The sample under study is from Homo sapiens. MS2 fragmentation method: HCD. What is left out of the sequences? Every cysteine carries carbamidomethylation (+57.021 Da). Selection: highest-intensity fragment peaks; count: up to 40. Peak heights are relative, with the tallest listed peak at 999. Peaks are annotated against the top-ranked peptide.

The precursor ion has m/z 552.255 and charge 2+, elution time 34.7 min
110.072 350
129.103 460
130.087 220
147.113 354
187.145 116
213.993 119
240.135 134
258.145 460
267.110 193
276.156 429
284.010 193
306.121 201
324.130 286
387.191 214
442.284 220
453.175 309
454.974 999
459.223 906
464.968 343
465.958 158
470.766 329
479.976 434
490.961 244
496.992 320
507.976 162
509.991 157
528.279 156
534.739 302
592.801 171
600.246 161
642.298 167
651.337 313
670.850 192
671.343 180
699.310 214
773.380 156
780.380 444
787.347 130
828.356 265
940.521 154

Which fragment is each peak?
- 147.113: y_1 +K
- 276.156: y_2 +E
- 651.337: y_5 +FVE
- 780.380: y_6 +E
- 459.223: y_7²⁺ +H
- 324.130: b_3 +GEH
- 453.175: b_4 +E
- 600.246: b_5 +F
- 699.310: b_6 +V
- 828.356: b_7 +E
- 129.103: y_1-H2O
- 130.087: y_1-NH3
- 258.145: y_2-H2O
- 387.191: y_3-H2O
- 306.121: b_3-H2O
- 267.110: internal EH
- 110.072: Imm-H

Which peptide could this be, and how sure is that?
#1 GEHEFVEEK	confident

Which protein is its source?
SUMO-activating enzyme subunit 1 (SAE1, Q9UBE0), residues 170 to 178.

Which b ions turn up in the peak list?
b3, b4, b5, b6 and b7.

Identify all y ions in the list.
y1, y2, y5, y6 and y7.